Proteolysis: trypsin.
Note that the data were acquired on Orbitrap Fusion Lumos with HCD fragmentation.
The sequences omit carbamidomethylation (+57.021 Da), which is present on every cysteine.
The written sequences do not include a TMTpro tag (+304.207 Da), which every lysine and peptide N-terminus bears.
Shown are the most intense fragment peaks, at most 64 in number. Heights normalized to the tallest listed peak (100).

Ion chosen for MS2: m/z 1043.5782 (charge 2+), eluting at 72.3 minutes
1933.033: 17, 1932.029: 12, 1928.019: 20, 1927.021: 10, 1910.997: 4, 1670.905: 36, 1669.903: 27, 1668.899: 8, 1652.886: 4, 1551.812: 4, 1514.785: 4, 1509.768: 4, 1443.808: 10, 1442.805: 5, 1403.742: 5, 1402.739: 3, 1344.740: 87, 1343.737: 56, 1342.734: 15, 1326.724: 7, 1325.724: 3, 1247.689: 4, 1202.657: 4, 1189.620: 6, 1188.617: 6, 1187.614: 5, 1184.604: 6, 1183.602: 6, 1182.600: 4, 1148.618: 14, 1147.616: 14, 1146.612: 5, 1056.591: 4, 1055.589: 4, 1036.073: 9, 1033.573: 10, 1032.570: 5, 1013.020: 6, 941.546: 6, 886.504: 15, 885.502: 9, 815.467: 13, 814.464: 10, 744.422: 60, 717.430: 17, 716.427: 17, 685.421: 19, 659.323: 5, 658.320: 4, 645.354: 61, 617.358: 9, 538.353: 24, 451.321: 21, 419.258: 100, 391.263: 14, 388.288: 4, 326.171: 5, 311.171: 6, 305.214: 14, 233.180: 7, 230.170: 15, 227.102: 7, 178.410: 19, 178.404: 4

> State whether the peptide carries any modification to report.
No, none.

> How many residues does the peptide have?
The peptide is 13 residues long.

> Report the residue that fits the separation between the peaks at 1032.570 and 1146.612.
The distance between the peaks is 114.042, which fits the residue mass of asparagine (N), 114.043.

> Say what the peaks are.
y_1+: 451.32
y_2+: 538.35
y_3+: 685.42
y_4+: 814.46
y_5+: 885.50
y_6+: 1032.57
y_7+: 1146.61
y_9+: 1342.73
b_1+: 419.26
b_3+: 645.35
b_4+: 744.42
a_1+: 391.26
a_3+: 617.36
a_4+: 716.43
PVN internal: 311.17
PEV internal: 326.17
PVNFAE internal: 658.32
intact tag: 305.21

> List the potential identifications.
NPEVPVNFAEFSK
ID confidence: near certain, 99%

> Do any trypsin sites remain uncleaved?
None were missed.